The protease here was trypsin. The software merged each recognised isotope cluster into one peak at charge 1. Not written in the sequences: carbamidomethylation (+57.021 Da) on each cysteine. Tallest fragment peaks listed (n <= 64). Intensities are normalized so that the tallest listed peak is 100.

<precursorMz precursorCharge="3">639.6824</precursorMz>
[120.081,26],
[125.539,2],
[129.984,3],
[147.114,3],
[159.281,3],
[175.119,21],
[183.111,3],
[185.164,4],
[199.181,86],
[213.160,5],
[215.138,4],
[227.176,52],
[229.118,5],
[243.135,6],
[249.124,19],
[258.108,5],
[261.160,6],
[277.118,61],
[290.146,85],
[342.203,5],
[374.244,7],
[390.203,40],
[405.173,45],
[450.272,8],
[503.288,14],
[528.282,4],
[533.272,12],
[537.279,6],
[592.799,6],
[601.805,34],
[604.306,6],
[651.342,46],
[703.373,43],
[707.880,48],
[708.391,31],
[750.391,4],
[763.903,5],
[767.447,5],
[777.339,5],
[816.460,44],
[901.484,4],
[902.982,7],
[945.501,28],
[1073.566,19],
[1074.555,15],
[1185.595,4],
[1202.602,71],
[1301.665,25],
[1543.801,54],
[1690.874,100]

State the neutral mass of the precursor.
It comes to 1916.025 Da, via (m/z − 1.00728) × 3.

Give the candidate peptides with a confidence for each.
ILFELVEQELGIKN[+0.9840]DR, firm

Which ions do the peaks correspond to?
175.12 [y1], 290.15 [y2], 405.17 [y3], 533.27 [y4], 703.37 [y6], 816.46 [y7], 945.50 [y8], 1073.57 [y9], 537.28 [y9++], 1202.60 [y10], 601.81 [y10++], 1301.67 [y11], 651.34 [y11++], 707.88 [y12++], 1543.80 [y13], 1690.87 [y14], 227.18 [b2], 374.24 [b3], 503.29 [b4], 528.28 [y9-H2O++], 592.80 [y10-H2O++], 199.18 [a2], 185.16 [internal-LV-CO], 213.16 [internal-LV], 215.14 [internal-EL-CO], 229.12 [internal-VE], 243.14 [internal-EL], 249.12 [internal-FE-CO], 258.11 [internal-EQ], 261.16 [internal-LF], 277.12 [internal-FE], 342.20 [internal-ELV], 390.20 [internal-LFE], 120.08 [immonium F]

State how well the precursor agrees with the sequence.
Computed m/z 639.6824, giving -0.1 ppm error.

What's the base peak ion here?
Assignment for m/z 1690.874: y14, i.e. the last 14 residues (FELVEQELGIKNDR), charge 1+.

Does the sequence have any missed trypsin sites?
The count is 1, after K13.

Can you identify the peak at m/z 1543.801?
The peak at m/z 1543.801 belongs to y13, i.e. the last 13 residues (ELVEQELGIKNDR), charge 1+.